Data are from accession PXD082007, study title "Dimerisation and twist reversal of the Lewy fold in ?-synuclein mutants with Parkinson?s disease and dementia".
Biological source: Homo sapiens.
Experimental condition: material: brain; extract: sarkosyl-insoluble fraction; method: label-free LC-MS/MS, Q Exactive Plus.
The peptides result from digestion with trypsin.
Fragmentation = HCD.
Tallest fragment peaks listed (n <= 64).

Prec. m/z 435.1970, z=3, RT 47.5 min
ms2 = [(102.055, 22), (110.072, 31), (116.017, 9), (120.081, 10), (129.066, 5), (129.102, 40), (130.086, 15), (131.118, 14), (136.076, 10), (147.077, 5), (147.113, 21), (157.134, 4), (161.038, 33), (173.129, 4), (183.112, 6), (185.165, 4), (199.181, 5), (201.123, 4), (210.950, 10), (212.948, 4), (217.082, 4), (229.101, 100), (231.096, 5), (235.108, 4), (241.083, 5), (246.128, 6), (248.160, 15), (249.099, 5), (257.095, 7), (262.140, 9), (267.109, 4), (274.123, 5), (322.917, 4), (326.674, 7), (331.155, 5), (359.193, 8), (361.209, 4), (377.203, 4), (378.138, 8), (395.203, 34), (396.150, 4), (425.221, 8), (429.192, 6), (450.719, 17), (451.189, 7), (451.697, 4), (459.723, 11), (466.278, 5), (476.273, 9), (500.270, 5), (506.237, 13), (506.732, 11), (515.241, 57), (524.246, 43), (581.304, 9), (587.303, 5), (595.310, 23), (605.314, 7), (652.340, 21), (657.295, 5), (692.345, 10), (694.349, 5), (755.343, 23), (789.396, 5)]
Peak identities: [(147.113, "y1"), (466.278, "y3"), (581.304, "y4"), (652.340, "y5"), (326.674, "y5^2+"), (789.396, "y6"), (395.203, "y6^2+"), (459.723, "y7^2+"), (524.246, "y8^2+"), (257.095, "b2"), (129.102, "y1-H2O"), (130.086, "y1-NH3"), (147.077, "y2-NH3^2+"), (450.719, "y7-H2O^2+"), (515.241, "y8-H2O^2+"), (116.017, "a1"), (229.101, "a2"), (429.192, "precursor-H2O^3+"), (249.099, "int(EH-H2O)"), (267.109, "int(EH)"), (378.138, "int(EEH-H2O)"), (396.150, "int(EEH)"), (506.237, "int(ADRY)"), (102.055, "imm. E"), (110.072, "imm. H"), (136.076, "imm. Y")]
Likeliest peptide: C[Pyro-carbamidomethyl]IEEHADRYK 0.75
Measured neutral mass: 1302.569 Da